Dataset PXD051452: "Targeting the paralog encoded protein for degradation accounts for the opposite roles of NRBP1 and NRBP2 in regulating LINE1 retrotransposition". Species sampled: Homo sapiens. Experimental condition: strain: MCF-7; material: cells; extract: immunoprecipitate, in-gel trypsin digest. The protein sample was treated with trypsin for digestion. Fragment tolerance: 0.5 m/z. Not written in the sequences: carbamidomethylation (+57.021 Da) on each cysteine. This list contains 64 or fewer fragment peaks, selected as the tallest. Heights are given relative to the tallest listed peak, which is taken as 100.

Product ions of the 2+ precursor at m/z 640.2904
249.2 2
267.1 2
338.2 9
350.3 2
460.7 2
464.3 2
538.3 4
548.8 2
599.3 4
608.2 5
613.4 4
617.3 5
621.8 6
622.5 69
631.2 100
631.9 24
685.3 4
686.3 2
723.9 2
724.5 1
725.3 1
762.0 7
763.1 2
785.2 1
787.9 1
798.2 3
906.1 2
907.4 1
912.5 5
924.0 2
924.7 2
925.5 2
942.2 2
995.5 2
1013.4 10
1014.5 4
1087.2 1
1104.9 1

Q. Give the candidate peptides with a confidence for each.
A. EHTNLM(ox)AEYR
Match confidence: 99%

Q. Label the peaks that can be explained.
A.
631.2 prec-H2O(2+)
1013.4 y8
338.2 y2
912.5 y7
538.3 y4
685.3 y5
1014.5 y8+i
798.2 y6
350.3 b3-H2O
267.1 b2
942.2 b8
995.5 y8-H2O
686.3 y5+i

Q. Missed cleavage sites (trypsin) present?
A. There are none.

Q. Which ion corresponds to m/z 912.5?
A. For m/z 912.5, the assignment is y7: the last 7 residues (NLMAEYR), charge 1+.

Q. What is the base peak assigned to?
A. mz=631.2; ion=prec-H2O(2+); description=the whole peptide after loss of water